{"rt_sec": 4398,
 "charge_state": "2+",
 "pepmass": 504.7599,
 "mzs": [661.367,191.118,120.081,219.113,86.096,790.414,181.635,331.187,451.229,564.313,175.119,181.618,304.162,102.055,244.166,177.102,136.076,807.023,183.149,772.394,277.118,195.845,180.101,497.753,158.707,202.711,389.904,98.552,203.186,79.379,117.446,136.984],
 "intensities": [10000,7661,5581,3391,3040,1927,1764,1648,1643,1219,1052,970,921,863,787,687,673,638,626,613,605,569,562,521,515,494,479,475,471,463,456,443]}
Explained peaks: 175.119 is y1 +R, 304.162 is y2 +E, 451.229 is y3 +F, 564.313 is y4 +L, 661.367 is y5 +P, 331.187 is y5^2, 790.414 is y6 +E, 219.113 is b2 +AF, 772.394 is y6-H2O, 191.118 is a2, 277.118 is internal FE, 86.096 is Imm-L/I, 102.055 is Imm-E, 120.081 is Imm-F
Plausible peptides:
#1 AFEPLFER - 99%
Formula: C48H69N11O13 | Calculated mass: 1007.5076 Da | Intensity explained: 78% | Cleavages seen: 6 of 7 | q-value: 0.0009 | Observed mass: 1007.505 Da | Order not fixed by the main ion series: A1-F2

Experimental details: organism=Arabidopsis thaliana. Sample conditions: genotype: DCS1 overexpression (YFP tag); treatment: immunoprecipitation bait DCS1 (YFP tag). Peptides were generated by digestion with trypsin. For these measurements the instrument was Orbitrap Fusion and fragmentation was done by HCD.